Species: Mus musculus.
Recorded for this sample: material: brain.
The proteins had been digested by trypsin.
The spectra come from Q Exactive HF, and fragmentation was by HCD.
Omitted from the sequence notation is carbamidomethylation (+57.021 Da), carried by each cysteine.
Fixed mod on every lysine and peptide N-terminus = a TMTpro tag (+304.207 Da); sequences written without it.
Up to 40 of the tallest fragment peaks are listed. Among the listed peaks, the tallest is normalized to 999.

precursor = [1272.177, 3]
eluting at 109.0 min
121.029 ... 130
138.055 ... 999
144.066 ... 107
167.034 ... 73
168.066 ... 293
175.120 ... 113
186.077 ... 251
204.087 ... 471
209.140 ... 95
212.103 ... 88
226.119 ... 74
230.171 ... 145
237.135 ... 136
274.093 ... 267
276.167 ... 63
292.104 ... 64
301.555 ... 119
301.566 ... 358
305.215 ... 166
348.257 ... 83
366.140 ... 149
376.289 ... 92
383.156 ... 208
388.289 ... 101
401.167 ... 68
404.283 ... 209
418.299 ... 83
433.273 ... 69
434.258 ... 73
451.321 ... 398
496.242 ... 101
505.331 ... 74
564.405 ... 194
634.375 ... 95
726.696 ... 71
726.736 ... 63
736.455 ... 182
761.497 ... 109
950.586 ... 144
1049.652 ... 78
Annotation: [(305.215, "whole tag"), (376.289, "a1"), (404.283, "b1"), (451.321, "y1"), (505.331, "b2"), (564.405, "y2"), (634.375, "b3"), (736.455, "y4"), (950.586, "y6"), (1049.652, "y7")]
Best match: VTET(+79.97)EDDS(+79.97)DS(+79.97)DSDDDEDDVHVTIGDIK
Reliability: speculative, 30%
Not ruled out: VTET(+79.97)EDDS(+79.97)DSDS(+79.97)DDDEDDVHVTIGDIK (speculative, 30%); VTET(+79.97)EDDSDS(+79.97)DS(+79.97)DDDEDDVHVTIGDIK (speculative, 20%); VTETEDDS(+79.97)DS(+79.97)DS(+79.97)DDDEDDVHVTIGDIK (speculative, 5%); none of these (speculative, 15%)